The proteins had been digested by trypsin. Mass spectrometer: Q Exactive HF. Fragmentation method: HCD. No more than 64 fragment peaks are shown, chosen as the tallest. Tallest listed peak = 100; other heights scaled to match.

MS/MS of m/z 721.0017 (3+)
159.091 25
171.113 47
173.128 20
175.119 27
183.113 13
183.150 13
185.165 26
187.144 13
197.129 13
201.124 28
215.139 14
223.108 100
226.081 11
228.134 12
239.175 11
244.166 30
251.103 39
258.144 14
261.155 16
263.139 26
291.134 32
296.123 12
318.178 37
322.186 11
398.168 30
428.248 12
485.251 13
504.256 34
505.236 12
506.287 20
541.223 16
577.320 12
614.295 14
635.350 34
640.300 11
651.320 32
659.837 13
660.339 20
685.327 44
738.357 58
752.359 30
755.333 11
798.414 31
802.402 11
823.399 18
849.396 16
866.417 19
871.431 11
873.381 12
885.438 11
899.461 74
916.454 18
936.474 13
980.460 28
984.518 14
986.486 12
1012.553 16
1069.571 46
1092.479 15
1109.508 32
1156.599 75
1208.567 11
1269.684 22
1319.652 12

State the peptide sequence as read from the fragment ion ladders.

The neutral mass of the precursor (m/z 721.0017, 3+) is 2159.983 Da.

Take water plus a proton (19.018) as the start and read the y series from the C-terminus:
y ion 261.155: +242.137 = a mass that would fit E + L/I, or K + N
y ion 318.178: +57.023 = G
y ion 504.256: +186.078 = W
y ion 651.320: +147.064 = F
y ion 738.357: +87.037 = S
y ion 866.417: +128.060 = Q
y ion 980.460: +114.043 = N
y ion 1109.508: +129.048 = E
y ion 1208.567: +99.059 = V
MH+ - last y ion: 952.42 = a gap, not read here

b series, N-terminal end first, starting from the mass of a proton (1.007):
b2 251.103: +250.096 = a mass that would fit C + F, or S + Y
b3 398.168: +147.065 = F
b4 541.223: +143.055 = E(+14.02)
b5 640.300: +99.077 = V
b6 755.333: +115.033 = D

Across the two ladders, b 755.333 to the complement of y 1208.567: 198.10 = a mass that would fit P + T

These steps get as far as [250.096]FE[Methyl]VD[198.10]VENQSFWG[242.137], leaving the gaps open.

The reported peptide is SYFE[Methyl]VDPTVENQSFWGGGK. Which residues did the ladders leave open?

SY weighs 250.095, for the gap of 250.096.
PT weighs 198.100, for the gap of 198.10.
GGK weighs 242.138, for the gap of 242.137.
Its calculated mass is 2159.980 Da, and the precursor gives 2159.983.

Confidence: strong, 90%
Fragment annotation:
ion	m/z
imm. W	159.09
a2	223.11
b2	251.10
y3	261.16
y4	318.18
b3	398.17
y5	504.26
b4	541.22
b5	640.30
y6	651.32
y7	738.36
b6	755.33
y8-NH3	849.40
y8	866.42
y9	980.46
y10-NH3	1092.48
y10	1109.51
y11	1208.57